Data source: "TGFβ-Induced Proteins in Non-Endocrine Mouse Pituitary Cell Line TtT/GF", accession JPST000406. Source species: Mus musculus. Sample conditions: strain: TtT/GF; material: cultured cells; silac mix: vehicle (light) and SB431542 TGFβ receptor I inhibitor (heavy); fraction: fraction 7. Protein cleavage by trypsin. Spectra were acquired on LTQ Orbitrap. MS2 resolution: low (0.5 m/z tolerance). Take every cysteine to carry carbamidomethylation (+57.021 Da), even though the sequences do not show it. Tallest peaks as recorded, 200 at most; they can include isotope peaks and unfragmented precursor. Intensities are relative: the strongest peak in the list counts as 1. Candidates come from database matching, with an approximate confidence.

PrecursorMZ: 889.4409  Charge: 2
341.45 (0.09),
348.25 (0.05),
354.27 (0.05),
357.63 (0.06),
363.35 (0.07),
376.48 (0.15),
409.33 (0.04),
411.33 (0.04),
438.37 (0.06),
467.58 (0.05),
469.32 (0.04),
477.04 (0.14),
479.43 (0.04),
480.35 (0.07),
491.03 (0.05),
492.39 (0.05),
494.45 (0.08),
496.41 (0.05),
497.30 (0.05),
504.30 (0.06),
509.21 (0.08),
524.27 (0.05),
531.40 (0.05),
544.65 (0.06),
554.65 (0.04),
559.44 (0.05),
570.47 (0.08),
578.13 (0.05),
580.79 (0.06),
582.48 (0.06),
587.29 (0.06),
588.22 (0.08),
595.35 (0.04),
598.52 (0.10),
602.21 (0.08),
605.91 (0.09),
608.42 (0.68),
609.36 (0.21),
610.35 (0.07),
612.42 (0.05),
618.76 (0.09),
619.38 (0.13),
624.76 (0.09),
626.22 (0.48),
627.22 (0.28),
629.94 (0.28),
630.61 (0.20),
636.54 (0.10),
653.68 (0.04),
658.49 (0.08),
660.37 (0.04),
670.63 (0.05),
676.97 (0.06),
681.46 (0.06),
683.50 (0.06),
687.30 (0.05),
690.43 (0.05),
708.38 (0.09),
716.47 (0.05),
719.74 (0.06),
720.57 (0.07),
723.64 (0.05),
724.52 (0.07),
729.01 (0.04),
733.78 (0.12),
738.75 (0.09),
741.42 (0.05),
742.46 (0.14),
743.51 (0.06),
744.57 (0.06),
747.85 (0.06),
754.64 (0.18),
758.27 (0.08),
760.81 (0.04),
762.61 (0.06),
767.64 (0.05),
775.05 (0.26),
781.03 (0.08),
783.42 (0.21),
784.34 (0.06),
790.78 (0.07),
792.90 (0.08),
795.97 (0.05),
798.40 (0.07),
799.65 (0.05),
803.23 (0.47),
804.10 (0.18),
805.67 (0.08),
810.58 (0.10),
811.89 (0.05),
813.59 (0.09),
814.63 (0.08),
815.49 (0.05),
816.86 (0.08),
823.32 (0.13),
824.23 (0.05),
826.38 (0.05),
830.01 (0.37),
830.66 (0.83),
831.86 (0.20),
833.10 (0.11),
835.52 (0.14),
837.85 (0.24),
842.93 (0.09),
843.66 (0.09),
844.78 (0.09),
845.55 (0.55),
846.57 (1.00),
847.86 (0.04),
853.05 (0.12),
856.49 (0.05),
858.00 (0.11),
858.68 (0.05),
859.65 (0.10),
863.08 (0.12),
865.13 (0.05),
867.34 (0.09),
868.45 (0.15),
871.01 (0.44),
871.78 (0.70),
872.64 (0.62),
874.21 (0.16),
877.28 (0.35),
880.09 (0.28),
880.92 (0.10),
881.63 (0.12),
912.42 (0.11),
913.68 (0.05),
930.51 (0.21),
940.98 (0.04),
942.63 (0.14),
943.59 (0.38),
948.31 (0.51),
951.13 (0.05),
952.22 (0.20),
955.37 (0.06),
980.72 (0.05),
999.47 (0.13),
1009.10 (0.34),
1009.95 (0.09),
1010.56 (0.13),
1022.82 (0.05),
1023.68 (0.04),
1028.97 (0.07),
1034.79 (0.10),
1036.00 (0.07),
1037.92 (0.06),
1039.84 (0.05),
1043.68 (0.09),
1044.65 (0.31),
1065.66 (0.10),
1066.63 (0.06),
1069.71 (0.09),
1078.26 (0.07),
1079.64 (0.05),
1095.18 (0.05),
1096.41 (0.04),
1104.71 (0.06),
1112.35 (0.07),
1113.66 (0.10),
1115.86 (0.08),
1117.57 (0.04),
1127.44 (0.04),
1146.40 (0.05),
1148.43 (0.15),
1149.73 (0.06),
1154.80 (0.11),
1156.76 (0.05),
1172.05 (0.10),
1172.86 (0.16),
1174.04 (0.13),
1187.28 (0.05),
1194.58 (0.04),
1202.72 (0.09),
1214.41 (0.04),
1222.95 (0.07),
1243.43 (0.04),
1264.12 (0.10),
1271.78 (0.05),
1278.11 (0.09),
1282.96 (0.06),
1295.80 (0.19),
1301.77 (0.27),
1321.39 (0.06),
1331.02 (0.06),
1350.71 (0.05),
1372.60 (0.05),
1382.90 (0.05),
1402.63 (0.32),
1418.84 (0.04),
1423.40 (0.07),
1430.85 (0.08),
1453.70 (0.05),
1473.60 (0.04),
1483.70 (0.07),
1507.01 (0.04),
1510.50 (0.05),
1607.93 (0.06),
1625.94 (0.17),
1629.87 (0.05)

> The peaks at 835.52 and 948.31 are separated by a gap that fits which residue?
Between the peaks lies a gap of 112.79, matching leucine or isoleucine (L/I), for which the residue mass is 113.08.

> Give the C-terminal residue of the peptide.
Lysine, i.e. K.

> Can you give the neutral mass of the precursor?
Result 1776.867 Da; calc: (m/z − 1.00728) × 2.

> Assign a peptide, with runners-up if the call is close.
DPYTEQTISLFQAMK[Label:13C(6)]
Confidence in the match: 99%
Could also be: -

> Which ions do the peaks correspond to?
477.04 [b4]; 588.22 [b5-H2O]; 783.42 [y13++]; 830.66 [y7]; 835.52 [b7]; 930.51 [b8-H2O]; 943.59 [y8]; 948.31 [b8]; 1044.65 [y9]; 1148.43 [b10]; 1301.77 [y11]; 1402.63 [y12]

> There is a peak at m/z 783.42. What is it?
The peak at m/z 783.42 belongs to y13++, i.e. the last 13 residues (YTEQTISLFQAMK), charge 2+.

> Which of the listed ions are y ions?
y7, y8, y9, y11, y12 and y13.